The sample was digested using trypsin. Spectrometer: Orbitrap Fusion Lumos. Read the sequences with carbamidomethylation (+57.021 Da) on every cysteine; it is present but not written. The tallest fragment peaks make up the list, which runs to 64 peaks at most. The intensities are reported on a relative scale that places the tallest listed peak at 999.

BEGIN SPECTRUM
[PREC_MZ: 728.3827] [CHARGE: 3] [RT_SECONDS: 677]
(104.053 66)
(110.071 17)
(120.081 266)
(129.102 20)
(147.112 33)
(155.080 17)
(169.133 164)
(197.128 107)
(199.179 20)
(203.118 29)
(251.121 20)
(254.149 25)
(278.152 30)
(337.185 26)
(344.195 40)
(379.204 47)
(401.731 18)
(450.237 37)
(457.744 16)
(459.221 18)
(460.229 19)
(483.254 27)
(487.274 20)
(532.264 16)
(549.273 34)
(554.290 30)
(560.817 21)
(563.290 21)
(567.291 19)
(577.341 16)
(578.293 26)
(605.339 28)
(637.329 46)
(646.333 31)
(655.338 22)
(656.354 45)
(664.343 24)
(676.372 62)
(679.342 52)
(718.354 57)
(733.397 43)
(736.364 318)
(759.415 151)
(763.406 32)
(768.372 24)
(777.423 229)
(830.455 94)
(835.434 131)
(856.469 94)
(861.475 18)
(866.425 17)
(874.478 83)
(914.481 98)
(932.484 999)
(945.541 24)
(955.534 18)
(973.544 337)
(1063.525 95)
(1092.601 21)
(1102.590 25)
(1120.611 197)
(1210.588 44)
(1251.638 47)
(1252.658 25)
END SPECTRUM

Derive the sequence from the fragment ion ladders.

In neutral form, the 3+ precursor at m/z 728.3827 has a mass of 2182.126 Da.

We read the y series from the C-terminus, starting from water plus a proton (19.018):
y1 147.112: +128.094 = K
y2 278.152: +131.040 = M
y3 379.204: +101.052 = T
y4 450.237: +71.033 = A
y5 578.293: +128.056 = Q
y6 679.342: +101.049 = T
y7 736.364: +57.022 = G
y8 835.434: +99.070 = V
y9 932.484: +97.050 = P
y10 1063.525: +131.041 = M
y11 1210.588: +147.063 = F
From: last y ion; to: whole peptide (MH+); difference: 972.55 = an open gap

Here is the b series, read from the N-terminus and starting from a proton (1.007):
b 605.339: +604.332 = an open gap
b 676.372: +71.033 = A
b 777.423: +101.051 = T
b 874.478: +97.055 = P
b 973.544: +99.066 = V
b 1120.611: +147.067 = F
b 1251.638: +131.027 = M

These singly charged ions give only part of the sequence: <gap 604.332>ATPVFMPVGTQATMK.

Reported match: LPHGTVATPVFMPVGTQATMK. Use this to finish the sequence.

LPHGTV accounts for the 604.332 gap (calc. 604.333).
The peptide's calculated mass is 2182.128 Da.

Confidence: 99%
What each peak is:
  147.112 y1+
  278.152 y2+
  379.204 y3+
  450.237 y4+
  578.293 y5+
  679.342 y6+
  736.364 y7+
  835.434 y8+
  932.484 y9+
  1063.525 y10+
  532.264 y10++
  1210.588 y11+
  655.338 y12++
  203.118 b4++
  605.339 b6+
  676.372 b7+
  777.423 b8+
  874.478 b9+
  973.544 b10+
  487.274 b10++
  1120.611 b11+
  560.817 b11++
  1251.638 b12+
  129.102 y1-H2O+
  718.354 y7-H2O+
  914.481 y9-H2O+
  457.744 y9-H2O++
  646.333 y12-H2O++
  759.415 b8-H2O+
  856.469 b9-H2O+
  955.534 b10-H2O+
  1102.590 b11-H2O+
  577.341 a6+
  169.133 internal-PV-CO
  197.128 internal-PV
  254.149 internal-PVG
  344.195 internal-PVF
  483.254 internal-PVGTQ
  554.290 internal-PVGTQA
  563.290 internal-PHGTVA
  104.053 immonium M
  110.071 immonium H
  120.081 immonium F